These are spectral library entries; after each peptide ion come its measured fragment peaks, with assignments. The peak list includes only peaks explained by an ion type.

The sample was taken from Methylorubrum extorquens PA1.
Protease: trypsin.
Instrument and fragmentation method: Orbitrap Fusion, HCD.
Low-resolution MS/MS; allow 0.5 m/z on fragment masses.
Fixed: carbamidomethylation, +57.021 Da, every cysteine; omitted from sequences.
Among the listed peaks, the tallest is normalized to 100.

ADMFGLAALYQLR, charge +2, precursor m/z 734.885
<peaks>
120.13  18 "immonium F"
157.21  26 "y1-H2O"
159.05  13 "a2"
175.19  21 "y1"
187.11  12 "b2"
288.13  30 "y2"
300.09  14 "b3-H2O"
318.22  46 "b3"
416.21  33 "y3"
579.37  34 "y4"
674.48  17 "y5-H2O"
692.44  55 "y5"
763.64  79 "y6"
764.83  45 "y6 iso1"
834.49  100 "y7"
835.54  56 "y7 iso1"
947.72  24 "y8"
1004.78  48 "y9"
1005.79  15 "y9 iso1"
</peaks>
Est. probability: 99%

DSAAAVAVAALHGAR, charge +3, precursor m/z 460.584
<peaks>
175.08  60 "y1 or a2"
203.13  20 "b2"
274.08  18 "b3"
303.31  27 "y3"
345.15  22 "b4"
348.19  44 "y7(2+)"
397.95  46 "y8(2+)"
416.32  10 "b5"
433.45  74 "y9(2+)"
440.26  37 "y4"
483.15  36 "y10(2+)"
518.44  14 "y11(2+)"
553.72  49 "y12(2+) or y5"
624.49  48 "y6"
625.51  17 "y6 iso1"
695.49  100 "y7"
696.67  38 "y7 iso1"
756.43  10 "b9"
794.59  39 "y8"
865.67  32 "y9"
866.58  13 "y9 iso1"
</peaks>
Est. probability: 99%

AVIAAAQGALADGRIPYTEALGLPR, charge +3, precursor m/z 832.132
<peaks>
143.09  34 "a2"
157.11  10 "y1-H2O"
171.02  16 "b2"
256.18  15 "a3"
284.24  39 "b3"
355.18  28 "b4"
356.06  7 "b4 iso1"
398.31  16 "a5"
426.33  18 "b5"
442.47  7 "y4"
497.31  11 "b6"
558.87  16 "y10(2+)"
625.28  8 "b7"
626.54  8 "y6"
722.24  42 "y13(2+)"
779.60  34 "y14(2+)"
815.04  24 "y15(2+)"
871.86  22 "y16(2+)"
907.09  10 "y17(2+)"
935.81  100 "y18(2+)"
999.92  40 "y19(2+)"
1035.30  57 "y20(2+)"
1070.95  70 "y21(2+)"
1106.39  37 "y22(2+)"
1163.12  33 "y23(2+)"
</peaks>
Est. probability: 99%